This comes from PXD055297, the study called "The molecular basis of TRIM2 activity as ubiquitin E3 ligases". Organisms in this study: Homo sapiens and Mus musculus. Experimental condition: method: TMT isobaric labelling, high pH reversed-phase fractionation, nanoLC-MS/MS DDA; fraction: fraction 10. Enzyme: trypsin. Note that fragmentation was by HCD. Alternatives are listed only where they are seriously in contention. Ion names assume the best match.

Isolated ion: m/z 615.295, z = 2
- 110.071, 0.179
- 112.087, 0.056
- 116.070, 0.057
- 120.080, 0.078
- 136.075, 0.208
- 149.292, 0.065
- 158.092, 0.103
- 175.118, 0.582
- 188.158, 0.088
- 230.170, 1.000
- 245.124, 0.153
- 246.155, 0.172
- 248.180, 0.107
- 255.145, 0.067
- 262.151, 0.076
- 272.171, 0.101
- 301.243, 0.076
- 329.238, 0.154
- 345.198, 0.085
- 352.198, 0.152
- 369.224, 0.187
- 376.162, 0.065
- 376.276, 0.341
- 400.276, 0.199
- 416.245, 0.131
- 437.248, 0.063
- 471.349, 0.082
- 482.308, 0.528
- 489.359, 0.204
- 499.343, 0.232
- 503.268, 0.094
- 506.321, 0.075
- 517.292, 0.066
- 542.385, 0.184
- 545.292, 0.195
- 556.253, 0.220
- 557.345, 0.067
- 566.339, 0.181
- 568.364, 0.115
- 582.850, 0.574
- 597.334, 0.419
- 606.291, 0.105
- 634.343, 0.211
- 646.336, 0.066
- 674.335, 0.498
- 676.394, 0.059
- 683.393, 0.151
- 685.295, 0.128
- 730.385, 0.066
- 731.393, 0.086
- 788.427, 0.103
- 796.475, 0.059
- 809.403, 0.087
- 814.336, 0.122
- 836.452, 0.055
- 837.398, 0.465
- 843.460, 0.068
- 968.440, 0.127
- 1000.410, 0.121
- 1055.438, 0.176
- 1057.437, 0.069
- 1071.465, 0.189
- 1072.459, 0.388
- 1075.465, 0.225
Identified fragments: y1 +R (175.118), y2 +S (262.151), y4 +YM (556.253), y5 +E (685.295), y6 +E (814.336), b1 +(+229.16)-W (416.245), b2 +E (545.292), b3 +E (674.335), b4 +Y (837.398), b5 +M (968.440), y1-NH3 (158.092), y2-NH3 (245.124), y3-NH3 (376.162), a2 (517.292), a3 (646.336), a4 (809.403), prec-H2O++ (606.291), imm(R-NH3) (112.087), imm(Y) (136.075), tag ion (230.170)
Potential peptides: {"(+229.16)-WEEYMSR": 0.99}
Intensity explained: 39%
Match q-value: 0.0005
From protein: RNA helicase aquarius (Aqr, Q8CFQ3)
Species: Mus musculus
Stretches of unproven order: none